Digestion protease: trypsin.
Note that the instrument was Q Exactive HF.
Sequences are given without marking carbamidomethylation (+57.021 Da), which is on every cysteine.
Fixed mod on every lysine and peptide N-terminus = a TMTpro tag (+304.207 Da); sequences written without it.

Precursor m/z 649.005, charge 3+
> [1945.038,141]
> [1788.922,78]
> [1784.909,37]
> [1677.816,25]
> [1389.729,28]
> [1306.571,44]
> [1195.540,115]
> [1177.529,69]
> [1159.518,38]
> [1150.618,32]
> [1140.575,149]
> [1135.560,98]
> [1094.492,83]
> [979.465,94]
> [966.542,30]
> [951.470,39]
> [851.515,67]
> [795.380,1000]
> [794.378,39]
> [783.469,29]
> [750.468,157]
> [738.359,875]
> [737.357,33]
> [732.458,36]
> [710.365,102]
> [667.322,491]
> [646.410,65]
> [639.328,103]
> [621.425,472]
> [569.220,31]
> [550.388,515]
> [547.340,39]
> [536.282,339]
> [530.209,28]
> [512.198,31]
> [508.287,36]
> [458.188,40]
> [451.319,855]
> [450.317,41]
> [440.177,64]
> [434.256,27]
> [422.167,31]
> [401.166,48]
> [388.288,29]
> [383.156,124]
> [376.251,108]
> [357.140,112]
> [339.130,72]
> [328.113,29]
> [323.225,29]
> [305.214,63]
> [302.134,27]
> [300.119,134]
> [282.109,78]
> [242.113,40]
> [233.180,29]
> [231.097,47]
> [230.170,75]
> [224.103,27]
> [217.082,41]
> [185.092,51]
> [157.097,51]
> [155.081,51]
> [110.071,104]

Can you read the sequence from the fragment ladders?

The precursor at m/z 649.005 with charge 3+ has a neutral mass of 1943.993 Da.

With water plus a proton (19.018) as the starting point, the y ladder from the C-terminus reads:
y1 451.319: +432.301 = K(+304.21)
y2 550.388: +99.069 = V
y3 621.425: +71.037 = A
y4 750.468: +129.043 = E
y5 851.515: +101.047 = T
y6 966.542: +115.027 = D
y8 1150.618: +184.076 = tentatively P + S, order unknown
Whole peptide (MH+) minus the last y ion: 794.38 = unidentified residues

We read the b series from the N-terminus, starting from a proton (1.007):
b1 376.251: +375.244 = A with the terminal +304.21
b2 536.282: +160.031 = C(+57.02)
b3 667.322: +131.040 = M
b4 738.359: +71.037 = A
b5 795.380: +57.021 = G
b7 979.465: +184.085 = tentatively P + S, order unknown
b8 1094.492: +115.027 = D
b9 1195.540: +101.048 = T

That gives ACMAG<184.085>DTEAVK; these steps do not settle the rest.

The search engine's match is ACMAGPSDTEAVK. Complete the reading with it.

Gap 184.085 -> PS (184.085)
Whole peptide: calculated 1943.994 Da, measured 1943.993.

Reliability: confident, 99%
Peak annotations:
451.319 → y1
550.388 → y2
621.425 → y3
750.468 → y4
851.515 → y5
966.542 → y6
1150.618 → y8
376.251 → b1
536.282 → b2
667.322 → b3
738.359 → b4
795.380 → b5
979.465 → b7
1094.492 → b8
1195.540 → b9
732.458 → y4-H2O
1177.529 → b9-H2O
1306.571 → b10-H2O
508.287 → a2
639.328 → a3
710.365 → a4
951.470 → a7
155.081 → int(GP)
157.097 → int(PS-CO)
185.092 → int(PS)
217.082 → int(DT)
224.103 → int(GPS-H2O)
231.097 → int(TE)
242.113 → int(GPS)
282.109 → int(PSD-H2O)
300.119 → int(PSD)
302.134 → int(TEA)
357.140 → int(GPSD)
401.166 → int(PSDT)
530.209 → int(PSDTE)
305.214 → tag ion